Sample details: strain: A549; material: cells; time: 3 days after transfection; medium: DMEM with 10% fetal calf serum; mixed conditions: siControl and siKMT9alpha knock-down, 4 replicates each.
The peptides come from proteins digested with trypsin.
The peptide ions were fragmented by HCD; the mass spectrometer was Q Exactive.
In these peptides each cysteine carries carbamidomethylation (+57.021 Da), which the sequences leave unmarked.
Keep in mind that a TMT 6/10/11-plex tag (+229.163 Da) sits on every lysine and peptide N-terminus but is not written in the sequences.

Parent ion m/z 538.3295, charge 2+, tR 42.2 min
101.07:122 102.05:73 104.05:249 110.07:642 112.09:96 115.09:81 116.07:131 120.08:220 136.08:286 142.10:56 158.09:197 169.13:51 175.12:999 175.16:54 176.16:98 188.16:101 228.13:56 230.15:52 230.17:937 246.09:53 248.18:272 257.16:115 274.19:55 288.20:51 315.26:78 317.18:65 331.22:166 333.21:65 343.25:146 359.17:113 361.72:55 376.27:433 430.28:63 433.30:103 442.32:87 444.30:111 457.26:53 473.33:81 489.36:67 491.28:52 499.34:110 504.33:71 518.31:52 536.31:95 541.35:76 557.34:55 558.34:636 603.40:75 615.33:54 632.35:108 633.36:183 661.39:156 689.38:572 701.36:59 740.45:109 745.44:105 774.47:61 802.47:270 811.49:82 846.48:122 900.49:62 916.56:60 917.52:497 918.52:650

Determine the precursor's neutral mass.
1074.644 Da, found by subtracting 1.00728 from the m/z and multiplying the difference by 2.

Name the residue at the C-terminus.
R (arginine).

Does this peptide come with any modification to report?
Modifications to report: none.

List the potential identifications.
* TINMLVR, 0.99

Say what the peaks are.
104.05 is imm M, 112.09 is imm R-NH3, 158.09 is y1-NH3, 175.12 is y1, 230.17 is whole tag, 257.16 is y2-NH3, 274.19 is y2, 331.22 is b1, 359.17 is int INM, 444.30 is b2, 518.31 is y4, 558.34 is b3, 615.33 is y5-NH3, 632.35 is y5, 661.39 is a4, 689.38 is b4, 745.44 is y6, 774.47 is a5, 802.47 is b5

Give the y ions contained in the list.
y1, y2, y4, y5 and y6.